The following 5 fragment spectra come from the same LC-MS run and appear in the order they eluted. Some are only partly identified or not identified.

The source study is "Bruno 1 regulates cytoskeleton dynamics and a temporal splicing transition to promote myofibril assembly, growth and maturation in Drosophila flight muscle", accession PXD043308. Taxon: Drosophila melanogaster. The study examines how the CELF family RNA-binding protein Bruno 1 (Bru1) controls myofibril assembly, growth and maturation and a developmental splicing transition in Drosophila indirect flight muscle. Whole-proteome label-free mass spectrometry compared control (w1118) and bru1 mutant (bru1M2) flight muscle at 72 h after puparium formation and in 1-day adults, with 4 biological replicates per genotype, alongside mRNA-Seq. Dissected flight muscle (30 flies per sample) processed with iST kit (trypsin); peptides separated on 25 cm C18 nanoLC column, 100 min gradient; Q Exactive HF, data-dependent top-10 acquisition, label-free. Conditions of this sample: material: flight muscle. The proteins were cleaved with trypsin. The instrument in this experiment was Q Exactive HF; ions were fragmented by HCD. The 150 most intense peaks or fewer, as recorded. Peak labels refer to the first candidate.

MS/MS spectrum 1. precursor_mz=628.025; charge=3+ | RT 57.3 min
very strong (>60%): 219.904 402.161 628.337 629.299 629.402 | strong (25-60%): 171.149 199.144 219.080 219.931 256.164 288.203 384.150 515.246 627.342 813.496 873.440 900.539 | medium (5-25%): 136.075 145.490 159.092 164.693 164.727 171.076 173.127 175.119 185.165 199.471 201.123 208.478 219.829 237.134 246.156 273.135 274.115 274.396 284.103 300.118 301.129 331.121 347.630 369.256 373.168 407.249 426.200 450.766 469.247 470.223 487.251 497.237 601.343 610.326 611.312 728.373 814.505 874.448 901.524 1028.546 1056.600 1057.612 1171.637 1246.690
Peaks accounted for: 159.09 is W immonium, 171.15 is a2, 175.12 is y1, 199.14 is b2, 407.25 is y7(2+), 450.77 is y8(2+), 813.50 is y7, 814.51 is y7 iso1, 900.54 is y8, 1056.60 is y10, 1057.61 is y10 iso1, 1171.64 is y11
Best candidate: VVIVNWDGVSPSAK(cam)VVR [outside chance, 35%]

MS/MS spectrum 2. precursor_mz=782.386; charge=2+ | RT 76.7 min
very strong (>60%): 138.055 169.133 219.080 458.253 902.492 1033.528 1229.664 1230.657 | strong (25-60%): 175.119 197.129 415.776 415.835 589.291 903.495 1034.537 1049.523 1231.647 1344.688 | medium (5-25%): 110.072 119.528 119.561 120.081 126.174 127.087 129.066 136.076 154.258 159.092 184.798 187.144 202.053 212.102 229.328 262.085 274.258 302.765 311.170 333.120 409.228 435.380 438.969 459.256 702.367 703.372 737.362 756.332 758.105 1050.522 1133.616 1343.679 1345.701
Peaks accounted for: 159.09 is W immonium, 169.13 is internal PV-CO, 175.12 is y1, 197.13 is internal PV, 212.10 is internal NP, 219.08 is b2, 262.09 is internal M(ox)N, 311.17 is internal NPV, 333.12 is b3, 458.25 is y3, 459.26 is y3 iso1, 589.29 is y4, 702.37 is y5, 703.37 is y5 iso1, 737.36 is y12-NH3(2+), 902.49 is y7, 903.50 is y7 iso1, 1033.53 is y8, 1034.54 is y8 iso1, 1229.66 is y10, 1230.66 is y10 iso1, 1343.68 is y11, 1344.69 is y11 iso1, 1345.70 is y11 iso2
Best candidate: AM(ox)NPVMSILMPWR as its M+2 isotope [favoured, 70%]; AM(ox)N(deam)PVMSILMPWR as its M+1 isotope [outside chance, 15%]

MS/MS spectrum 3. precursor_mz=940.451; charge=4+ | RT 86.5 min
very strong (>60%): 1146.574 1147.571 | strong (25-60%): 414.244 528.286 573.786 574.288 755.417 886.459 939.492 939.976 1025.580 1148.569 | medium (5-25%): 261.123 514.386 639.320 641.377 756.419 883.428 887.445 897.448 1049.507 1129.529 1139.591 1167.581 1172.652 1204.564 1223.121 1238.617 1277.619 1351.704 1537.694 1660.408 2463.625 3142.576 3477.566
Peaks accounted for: 261.12 is internal PY, 414.24 is y4, 528.29 is y5, 573.79 is y10(2+), 574.29 is y10(2+) iso1, 639.32 is y11(2+), 641.38 is y6, 755.42 is y7, 756.42 is y7 iso1, 886.46 is y8, 1049.51 is y9, 1129.53 is y10-NH3, 1146.57 is y10, 1147.57 is y10 iso1, 1148.57 is y10 iso2, 1204.56 is y20(2+), 1277.62 is y11
Best candidate: LMDEIVQ(deam)LAAYTPTDHFEQYIMPYMNLNPAAR as its M+2 isotope [uncertain, 55%]; LMDEIVQLAAYTPTDHFEQYIMPYMNLNPAAR as its M+3 isotope [outside chance, 30%]

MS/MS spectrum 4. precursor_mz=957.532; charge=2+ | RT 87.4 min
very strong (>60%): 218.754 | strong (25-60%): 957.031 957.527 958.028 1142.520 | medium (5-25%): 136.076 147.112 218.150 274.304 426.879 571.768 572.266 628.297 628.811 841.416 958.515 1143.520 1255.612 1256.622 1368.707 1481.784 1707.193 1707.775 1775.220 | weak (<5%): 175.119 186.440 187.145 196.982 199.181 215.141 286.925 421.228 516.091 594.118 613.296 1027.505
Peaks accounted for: 147.11 is y1, 218.15 is y2, 571.77 is b9(2+), 572.27 is b9(2+) iso1, 613.30 is b5, 628.30 is b10(2+), 841.42 is b7, 957.03 is precursor(2+), 957.53 is precursor(2+) iso1, 958.03 is precursor(2+) iso2, 1027.51 is b8, 1142.52 is b9, 1143.52 is b9 iso1, 1255.61 is b10, 1256.62 is b10 iso1, 1368.71 is b11, 1481.78 is b12
Best candidate: NRINDEVWDLLLTLAK as its M+1 isotope [secure, 99%]

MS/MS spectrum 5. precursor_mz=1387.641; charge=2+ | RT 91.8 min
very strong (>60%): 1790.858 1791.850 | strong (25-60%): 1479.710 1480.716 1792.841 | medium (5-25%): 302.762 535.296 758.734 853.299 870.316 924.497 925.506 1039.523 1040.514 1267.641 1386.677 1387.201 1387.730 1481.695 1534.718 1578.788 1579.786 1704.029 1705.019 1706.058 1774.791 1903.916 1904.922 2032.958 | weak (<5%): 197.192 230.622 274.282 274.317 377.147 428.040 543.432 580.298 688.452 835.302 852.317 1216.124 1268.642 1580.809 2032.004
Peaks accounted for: 377.15 is b3, 535.30 is y4, 852.32 is b8-H2O, 853.30 is b8-NH3, 870.32 is b8, 924.50 is y7, 925.51 is y7 iso1, 1039.52 is y8, 1267.64 is y10, 1268.64 is y10 iso1, 1479.71 is y12, 1480.72 is y12 iso1, 1578.79 is y13, 1579.79 is y13 iso1, 1790.86 is y15, 1791.85 is y15 iso1, 1792.84 is y15 iso2, 1903.92 is y16, 1904.92 is y16 iso1, 2032.00 is y18
Best candidate: DNFDSYGALPDVPDIDDLFEFVNR as its M+1 isotope [probable, 90%]